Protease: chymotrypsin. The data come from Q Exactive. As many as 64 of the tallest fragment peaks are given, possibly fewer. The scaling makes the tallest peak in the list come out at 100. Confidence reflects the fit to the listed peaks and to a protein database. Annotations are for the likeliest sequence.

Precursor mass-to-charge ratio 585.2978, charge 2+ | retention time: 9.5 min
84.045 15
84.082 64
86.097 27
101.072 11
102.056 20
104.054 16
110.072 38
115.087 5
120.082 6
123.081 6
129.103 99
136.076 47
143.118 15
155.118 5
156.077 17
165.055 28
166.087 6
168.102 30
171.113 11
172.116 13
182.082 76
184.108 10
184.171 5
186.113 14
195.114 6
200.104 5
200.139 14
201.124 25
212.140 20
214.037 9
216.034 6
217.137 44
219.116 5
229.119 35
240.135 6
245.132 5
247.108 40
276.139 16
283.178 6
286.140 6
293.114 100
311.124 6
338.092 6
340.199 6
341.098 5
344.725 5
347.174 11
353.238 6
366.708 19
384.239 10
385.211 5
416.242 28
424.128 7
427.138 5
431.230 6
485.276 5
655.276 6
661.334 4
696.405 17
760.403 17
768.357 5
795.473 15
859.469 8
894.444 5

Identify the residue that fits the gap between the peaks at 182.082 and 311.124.
Delta = 129.042; match: glutamate (E) (residue mass 129.043).

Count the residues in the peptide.
It contains 10 residues.

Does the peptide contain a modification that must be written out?
Yes, report oxidation on M1.

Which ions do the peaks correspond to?
E-H2O immonium	84.045
K-NH3 immonium	84.082
E immonium	102.056
M immonium	104.054
Y immonium	136.076
y1	182.082
b2-CH4SO	212.140
b2	276.139
b3-CH4SO	283.178
internal EGV	286.140
y2-H2O	293.114
y2	311.124
b3	347.174
internal EGVV	385.211
b6	661.334
b7-CH4SO	696.405
b7	760.403
b8-CH4SO	795.473
b8	859.469

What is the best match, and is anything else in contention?
  M[Oxidation]KAKEGVVEY (high)

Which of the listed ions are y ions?
y1 and y2.

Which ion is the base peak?
m/z 293.114 corresponds to y2-H2O, i.e. the last 2 residues (EY), charge 1+ after loss of water.

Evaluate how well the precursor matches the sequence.
With a calculated m/z of 585.2972, the error comes to +1.1 ppm.

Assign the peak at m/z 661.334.
The peak at m/z 661.334 is assigned to b6, which represents the first 6 residues (MKAKEG), charge 1+.